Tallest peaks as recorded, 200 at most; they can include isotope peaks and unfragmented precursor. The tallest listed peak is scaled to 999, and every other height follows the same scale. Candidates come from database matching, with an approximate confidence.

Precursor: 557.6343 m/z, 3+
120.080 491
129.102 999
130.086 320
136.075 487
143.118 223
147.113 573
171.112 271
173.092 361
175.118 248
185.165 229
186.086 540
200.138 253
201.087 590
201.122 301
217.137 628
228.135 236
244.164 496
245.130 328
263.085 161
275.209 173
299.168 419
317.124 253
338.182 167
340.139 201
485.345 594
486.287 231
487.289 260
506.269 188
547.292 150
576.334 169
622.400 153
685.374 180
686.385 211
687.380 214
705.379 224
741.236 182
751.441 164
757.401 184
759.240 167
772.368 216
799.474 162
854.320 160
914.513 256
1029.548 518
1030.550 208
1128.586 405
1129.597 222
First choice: LGQMIVDYEHPLKK, probability 99%
Molecular formula: C76H123N19O21S
Precursor error: -3.0 ppm
Explained intensity: 44%
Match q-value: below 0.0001
From protein: Nck-associated protein 1 (Nckap1, P55161)
Residues: 178-191
Precursor neutral mass: 1669.881 Da
Residues whose order the peaks leave open: L1-G2, M4-I5, P11-L12
Annotation: 129.10 y1-H2O, 130.09 y1-NH3, 136.08 Imm-Y, 143.12 a2, 147.11 y1, 171.11 b2, 275.21 y2, 299.17 b3, 485.35 y4, 506.27 y8-H2O(2+), 622.40 y5, 751.44 y6, 757.40 b7, 914.51 y7, 1029.55 y8, 1030.55 y8 13C, 1128.59 y9, 1129.60 y9 13C

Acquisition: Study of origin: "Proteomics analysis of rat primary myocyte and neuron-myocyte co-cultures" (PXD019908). The sample comes from Rattus norvegicus. Cleaved with trypsin. The instrument in this experiment was Q Exactive.